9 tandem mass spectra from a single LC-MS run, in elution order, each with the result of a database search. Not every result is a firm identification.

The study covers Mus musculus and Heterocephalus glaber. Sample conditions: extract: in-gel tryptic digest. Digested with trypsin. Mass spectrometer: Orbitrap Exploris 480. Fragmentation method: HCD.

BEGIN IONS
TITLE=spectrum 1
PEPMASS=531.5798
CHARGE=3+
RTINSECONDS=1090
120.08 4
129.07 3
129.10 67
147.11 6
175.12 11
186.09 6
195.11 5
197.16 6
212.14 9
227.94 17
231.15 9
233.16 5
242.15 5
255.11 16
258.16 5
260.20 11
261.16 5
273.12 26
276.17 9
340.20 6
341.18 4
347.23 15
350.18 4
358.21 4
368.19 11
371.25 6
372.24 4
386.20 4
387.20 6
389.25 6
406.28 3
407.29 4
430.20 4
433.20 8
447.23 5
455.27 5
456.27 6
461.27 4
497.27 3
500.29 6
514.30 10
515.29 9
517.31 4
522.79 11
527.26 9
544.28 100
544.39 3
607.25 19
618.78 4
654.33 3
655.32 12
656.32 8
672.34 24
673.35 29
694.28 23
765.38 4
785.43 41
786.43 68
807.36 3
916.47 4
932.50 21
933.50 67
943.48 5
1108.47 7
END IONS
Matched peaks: 175.12 -> y1 +R; 433.20 -> y3 +EE; 607.25 -> y4 +C[Propionamide]; 694.28 -> y5 +S; 807.36 -> y6 +L; 1108.47 -> y9 +GED; 618.78 -> y10^2 +K; 129.07 -> b2 +GA
First choice: GAVEKGEDLSC[Propionamide]EER - 0.40

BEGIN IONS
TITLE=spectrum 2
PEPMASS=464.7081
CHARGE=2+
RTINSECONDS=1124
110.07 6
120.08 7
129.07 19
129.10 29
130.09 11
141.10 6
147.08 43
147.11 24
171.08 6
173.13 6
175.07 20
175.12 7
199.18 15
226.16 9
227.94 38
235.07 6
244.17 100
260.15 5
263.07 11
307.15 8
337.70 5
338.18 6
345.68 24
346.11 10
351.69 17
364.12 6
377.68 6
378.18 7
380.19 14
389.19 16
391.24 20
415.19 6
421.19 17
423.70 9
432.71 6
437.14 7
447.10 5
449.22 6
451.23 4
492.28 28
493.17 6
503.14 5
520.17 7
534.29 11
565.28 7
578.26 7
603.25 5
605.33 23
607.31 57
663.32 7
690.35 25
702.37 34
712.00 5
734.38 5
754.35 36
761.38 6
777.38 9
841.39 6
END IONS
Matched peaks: 147.11 -> y1 +K; 244.17 -> y2 +P; 391.24 -> y3 +F; 492.28 -> y4 +T; 607.31 -> y5 +D; 754.35 -> y6 +M[Oxidation]; 377.68 -> y6^2; 841.39 -> y7 +S; 421.19 -> y7^2; 175.07 -> b2 +SS; 437.14 -> b4 +M[Oxidation]D; 129.10 -> y1-H2O; 130.09 -> y1-NH3; 226.16 -> y2-H2O; 690.35 -> y6-CH4SO; 345.68 -> y6-CH4SO^2; 777.38 -> y7-CH4SO; 389.19 -> y7-CH4SO^2; 520.17 -> b5-H2O; 147.08 -> a2; 432.71 -> prec-CH4SO^2; 263.07 -> int. M[Oxidation]D; 346.11 -> int. M[Oxidation]DT-H2O; 364.12 -> int. M[Oxidation]DT; 120.08 -> immonium F
First choice: SSM[Oxidation]DTFPK - 0.99
Bond coverage: 7 of 7

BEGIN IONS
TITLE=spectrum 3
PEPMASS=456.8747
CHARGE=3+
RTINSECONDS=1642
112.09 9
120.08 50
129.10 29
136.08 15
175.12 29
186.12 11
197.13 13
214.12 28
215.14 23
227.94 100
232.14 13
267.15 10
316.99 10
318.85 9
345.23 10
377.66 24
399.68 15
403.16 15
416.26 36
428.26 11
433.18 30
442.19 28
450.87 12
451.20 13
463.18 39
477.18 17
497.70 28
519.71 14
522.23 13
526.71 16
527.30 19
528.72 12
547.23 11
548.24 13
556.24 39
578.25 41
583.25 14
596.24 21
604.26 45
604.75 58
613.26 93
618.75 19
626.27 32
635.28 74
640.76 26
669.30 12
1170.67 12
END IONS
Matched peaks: 175.12 -> y1 +R; 232.14 -> y2 +G; 345.23 -> y3 +L; 416.26 -> y4 +A; 583.25 -> y5 +E[Cation:Ca]; 399.68 -> y8^2 +TGG; 528.72 -> y10^2 +EE; 578.25 -> y11^2 +V; 635.28 -> y12^2 +N; 214.12 -> b2 +VN; 519.71 -> y10-H2O^2; 626.27 -> y12-H2O^2; 186.12 -> a2; 450.87 -> prec-H2O^3; 451.20 -> prec-NH3^3; 112.09 -> immonium R-NH3
First choice: VNVEETGGEALGR plus a calcium ion in place of two protons (+37.947 Da), site not determined - 0.90

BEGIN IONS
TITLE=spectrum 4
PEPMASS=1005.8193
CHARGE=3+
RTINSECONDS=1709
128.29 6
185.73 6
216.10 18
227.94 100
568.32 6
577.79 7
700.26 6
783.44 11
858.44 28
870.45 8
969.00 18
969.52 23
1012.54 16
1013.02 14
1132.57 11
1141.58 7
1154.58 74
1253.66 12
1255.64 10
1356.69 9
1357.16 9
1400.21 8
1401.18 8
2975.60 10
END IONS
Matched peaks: 858.44 -> y8; 1154.58 -> y11 +PAQ; 577.79 -> y11^2; 1253.66 -> y12 +V; 969.00 -> y20^2; 1012.54 -> y21^2 +S; 1255.64 -> y25^2; 216.10 -> b2 +SQ
First choice: SQSSDTEQQSPTSGGGKVVPAQPSEEGLAR isolated at M+1 - 0.60

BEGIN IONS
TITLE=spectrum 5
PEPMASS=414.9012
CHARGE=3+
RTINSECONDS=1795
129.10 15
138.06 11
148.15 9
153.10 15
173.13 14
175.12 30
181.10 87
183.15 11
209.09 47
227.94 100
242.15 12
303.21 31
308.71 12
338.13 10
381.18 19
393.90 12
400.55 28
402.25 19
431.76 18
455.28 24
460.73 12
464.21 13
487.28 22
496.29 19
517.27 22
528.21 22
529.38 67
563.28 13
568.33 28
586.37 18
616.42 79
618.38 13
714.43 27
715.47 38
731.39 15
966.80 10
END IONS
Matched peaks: 175.12 -> y1 +R; 303.21 -> y2 +K; 529.38 -> y4 +LL; 616.42 -> y5 +S; 308.71 -> y5^2; 715.47 -> y6 +V; 431.76 -> y7^2 +M[Oxidation]; 496.29 -> y8^2 +E; 381.18 -> b4; 528.21 -> b5 +M[Oxidation]; 487.28 -> y8-H2O^2; 464.21 -> b5-CH4SO
First choice: AT[Dehydrated]PEM[Oxidation]VSLLKR - 0.50; else ATPE[Dehydrated]M[Oxidation]VSLLKR - 0.40
Same sequence; the site is what is uncertain.

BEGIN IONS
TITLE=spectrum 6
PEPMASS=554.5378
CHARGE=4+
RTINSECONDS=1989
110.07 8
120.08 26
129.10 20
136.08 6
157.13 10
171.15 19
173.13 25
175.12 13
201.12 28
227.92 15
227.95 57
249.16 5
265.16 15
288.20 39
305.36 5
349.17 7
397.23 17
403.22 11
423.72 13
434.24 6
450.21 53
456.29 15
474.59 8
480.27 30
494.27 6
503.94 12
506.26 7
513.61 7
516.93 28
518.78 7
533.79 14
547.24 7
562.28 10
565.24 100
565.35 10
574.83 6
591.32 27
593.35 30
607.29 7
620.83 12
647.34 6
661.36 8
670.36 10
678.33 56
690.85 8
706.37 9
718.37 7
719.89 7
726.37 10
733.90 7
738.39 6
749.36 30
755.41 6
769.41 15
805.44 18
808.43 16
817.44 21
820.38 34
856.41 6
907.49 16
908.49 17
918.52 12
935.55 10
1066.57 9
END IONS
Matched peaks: 175.12 -> y1 +R; 349.17 -> y2 +C[Propionamide]; 450.21 -> y3 +T; 565.24 -> y4 +D; 678.33 -> y5 +L; 749.36 -> y6 +A; 456.29 -> b4; 593.35 -> b5 +H; 805.44 -> b7 +PD; 403.22 -> b7^2; 918.52 -> b8 +L; 733.90 -> b13^2; 769.41 -> b14^2 +A; 547.24 -> y4-H2O; 817.44 -> b15-NH3^2; 171.15 -> a2; 173.13 -> int. VT-CO; 201.12 -> int. VT; 110.07 -> immonium H; 120.08 -> immonium F
First choice: VVTRHPDLKTDGFALDTC[Propionamide]R - 0.90
Bond coverage: 10 of 18

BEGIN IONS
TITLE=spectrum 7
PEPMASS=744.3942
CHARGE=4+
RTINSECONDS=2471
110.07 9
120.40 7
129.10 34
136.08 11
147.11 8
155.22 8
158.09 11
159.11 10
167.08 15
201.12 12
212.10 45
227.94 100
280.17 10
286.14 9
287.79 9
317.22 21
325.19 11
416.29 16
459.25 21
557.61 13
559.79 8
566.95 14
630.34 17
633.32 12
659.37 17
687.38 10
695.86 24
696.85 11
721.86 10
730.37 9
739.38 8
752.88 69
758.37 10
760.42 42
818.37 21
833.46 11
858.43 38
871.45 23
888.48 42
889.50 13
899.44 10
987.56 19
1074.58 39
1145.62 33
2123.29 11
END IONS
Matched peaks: 147.11 -> y1 +K; 317.22 -> y3 +GL; 159.11 -> y3^2; 416.29 -> y4 +V; 659.37 -> y6 +NE; 760.42 -> y7 +T; 888.48 -> y8 +Q; 987.56 -> y9 +V; 1074.58 -> y10 +S; 1145.62 -> y11 +A; 833.46 -> y23^3; 818.37 -> b7; 630.34 -> b11^2; 695.86 -> b12^2 +M; 752.88 -> b13^2 +N; 858.43 -> b15^2 +PN; 129.10 -> y1-H2O; 871.45 -> y8-NH3; 201.12 -> int. TV; 212.10 -> int. NP; 325.19 -> int. PNI
First choice: AM[Oxidation]KEENVKTVLMNPNIASVQTNEVGLK isolated at M+1 - 0.99
Bond coverage: 15 of 26

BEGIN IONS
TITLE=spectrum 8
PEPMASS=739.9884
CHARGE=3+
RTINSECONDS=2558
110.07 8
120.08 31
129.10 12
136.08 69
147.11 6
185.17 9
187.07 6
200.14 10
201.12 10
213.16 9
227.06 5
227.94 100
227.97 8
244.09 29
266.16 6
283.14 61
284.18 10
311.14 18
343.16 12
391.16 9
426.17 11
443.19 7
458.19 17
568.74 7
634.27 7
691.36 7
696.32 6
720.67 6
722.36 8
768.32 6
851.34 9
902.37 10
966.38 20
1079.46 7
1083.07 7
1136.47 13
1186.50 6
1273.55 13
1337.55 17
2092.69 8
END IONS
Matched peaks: 147.11 -> y1 +K; 284.18 -> y2 +H; 851.34 -> y6; 966.38 -> y7 +D; 1079.46 -> y8 +L; 1136.47 -> y9 +G; 568.74 -> y9^2; 1337.55 -> y11 +SN; 311.14 -> b2 +YF; 426.17 -> b3 +D; 768.32 -> b6 +QVD; 129.10 -> y1-H2O; 266.16 -> y2-H2O; 902.37 -> y7-CH4SO; 1273.55 -> y11-CH4SO; 283.14 -> a2; 201.12 -> int. IS; 244.09 -> int. DQ; 343.16 -> int. DQV; 391.16 -> int. FDQ; 458.19 -> int. DQVD; 110.07 -> immonium H; 120.08 -> immonium F; 136.08 -> immonium Y
First choice: YFDQVDISNGLDW[Dioxidation]SM[Oxidation]DHK - 0.85
Bond coverage: 10 of 17

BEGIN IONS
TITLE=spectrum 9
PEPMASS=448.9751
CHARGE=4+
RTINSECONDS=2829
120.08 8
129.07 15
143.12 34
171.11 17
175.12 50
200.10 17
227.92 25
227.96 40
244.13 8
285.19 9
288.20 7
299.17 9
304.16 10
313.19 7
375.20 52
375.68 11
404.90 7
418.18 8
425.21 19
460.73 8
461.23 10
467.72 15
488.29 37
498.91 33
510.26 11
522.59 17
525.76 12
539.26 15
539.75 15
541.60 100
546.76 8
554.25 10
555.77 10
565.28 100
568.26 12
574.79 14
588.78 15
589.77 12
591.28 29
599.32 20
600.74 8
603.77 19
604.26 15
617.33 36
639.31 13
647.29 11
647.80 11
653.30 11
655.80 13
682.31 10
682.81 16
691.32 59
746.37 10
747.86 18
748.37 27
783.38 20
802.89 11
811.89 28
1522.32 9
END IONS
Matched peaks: 175.12 -> y1 +R; 304.16 -> y2 +E; 375.20 -> y3 +A; 488.29 -> y4 +I; 617.33 -> y5 +E; 555.77 -> y10^2; 591.28 -> y11^2 +A; 655.80 -> y12^2 +E; 691.32 -> y13^2 +A; 747.86 -> y14^2 +L; 783.38 -> y15^2 +A; 811.89 -> y16^2 +G; 171.11 -> b2 +VA; 299.17 -> b4 +GA; 599.32 -> y5-H2O; 546.76 -> y10-H2O^2; 647.29 -> y12-NH3^2; 682.31 -> y13-H2O^2; 682.81 -> y13-NH3^2; 802.89 -> y16-H2O^2; 143.12 -> a2; 129.07 -> int. AG; 200.10 -> int. AGA; 313.19 -> int. AGAL; 748.37 -> y14^2 iso1
First choice: VAGALAEAGVGLEEIAER + a calcium ion in place of two protons (+37.947 Da) (site open) - 0.90